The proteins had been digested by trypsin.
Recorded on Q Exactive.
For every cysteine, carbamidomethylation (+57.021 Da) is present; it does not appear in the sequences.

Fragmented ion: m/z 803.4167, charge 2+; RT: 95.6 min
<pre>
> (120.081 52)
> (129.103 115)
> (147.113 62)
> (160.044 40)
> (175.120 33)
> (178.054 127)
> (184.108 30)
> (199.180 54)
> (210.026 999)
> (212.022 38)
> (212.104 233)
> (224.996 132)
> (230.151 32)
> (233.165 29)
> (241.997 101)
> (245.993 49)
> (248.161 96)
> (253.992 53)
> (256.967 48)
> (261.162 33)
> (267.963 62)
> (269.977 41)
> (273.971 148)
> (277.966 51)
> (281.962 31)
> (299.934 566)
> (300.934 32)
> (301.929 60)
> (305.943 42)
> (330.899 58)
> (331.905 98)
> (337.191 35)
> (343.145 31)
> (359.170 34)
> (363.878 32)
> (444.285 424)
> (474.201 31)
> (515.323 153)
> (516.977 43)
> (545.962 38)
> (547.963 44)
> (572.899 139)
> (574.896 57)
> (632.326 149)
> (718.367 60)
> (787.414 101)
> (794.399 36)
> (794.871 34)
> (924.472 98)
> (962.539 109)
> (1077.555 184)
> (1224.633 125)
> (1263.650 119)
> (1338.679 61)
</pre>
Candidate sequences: {"LGPNFDSNFVAPVTK": "99%"}
Elemental formula: C74H112N18O22; Theoretical neutral mass: 1604.8199 Da; Mass error: -0.6 ppm; Explained intensity: 26%; Bond coverage: 9 of 14; Neutral mass: 1604.819 Da; Residues the ladder does not order: L1-G2, S7-V10, P12-V13
Assignments: F immonium 120.081; y1-H2O 129.103; y1 147.113; y2-H2O 230.151; y2 248.161; y4 444.285; int PNFD 474.201; y5 515.323; y13++ 718.367; y9 962.539; y10 1077.555; y11 1224.633; y12 1338.679